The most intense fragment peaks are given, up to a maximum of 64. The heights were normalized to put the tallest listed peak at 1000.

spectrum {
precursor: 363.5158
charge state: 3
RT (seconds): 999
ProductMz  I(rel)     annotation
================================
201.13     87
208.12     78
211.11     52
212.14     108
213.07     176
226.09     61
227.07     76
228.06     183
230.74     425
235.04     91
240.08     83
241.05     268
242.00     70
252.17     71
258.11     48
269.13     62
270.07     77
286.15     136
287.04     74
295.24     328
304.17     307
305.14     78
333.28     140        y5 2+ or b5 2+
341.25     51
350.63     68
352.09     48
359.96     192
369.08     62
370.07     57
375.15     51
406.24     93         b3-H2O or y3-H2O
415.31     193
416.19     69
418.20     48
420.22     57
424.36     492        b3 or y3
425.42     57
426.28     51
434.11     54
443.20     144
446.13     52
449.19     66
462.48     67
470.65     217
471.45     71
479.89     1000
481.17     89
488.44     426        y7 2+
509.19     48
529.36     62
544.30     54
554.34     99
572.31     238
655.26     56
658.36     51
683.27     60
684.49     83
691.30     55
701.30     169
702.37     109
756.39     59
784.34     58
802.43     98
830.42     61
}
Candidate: LYFKLM(ox)EE
Probability: 0.55
Observed mass: 1087.526 Da

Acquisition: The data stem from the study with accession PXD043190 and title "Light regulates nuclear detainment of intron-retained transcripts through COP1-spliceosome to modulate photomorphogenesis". Source species: Arabidopsis thaliana. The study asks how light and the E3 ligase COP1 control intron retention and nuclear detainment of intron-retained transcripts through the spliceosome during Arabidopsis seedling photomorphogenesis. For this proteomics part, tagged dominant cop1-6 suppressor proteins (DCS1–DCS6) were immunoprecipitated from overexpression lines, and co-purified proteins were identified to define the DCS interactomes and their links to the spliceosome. Recorded for this sample: genotype: DCS6 overexpression (YFP tag); treatment: immunoprecipitation bait DCS6 (YFP tag). Digestion protease: trypsin. The peptide ions were fragmented by HCD; the mass spectrometer was Orbitrap Fusion. MS2 resolution: low (0.5 m/z tolerance).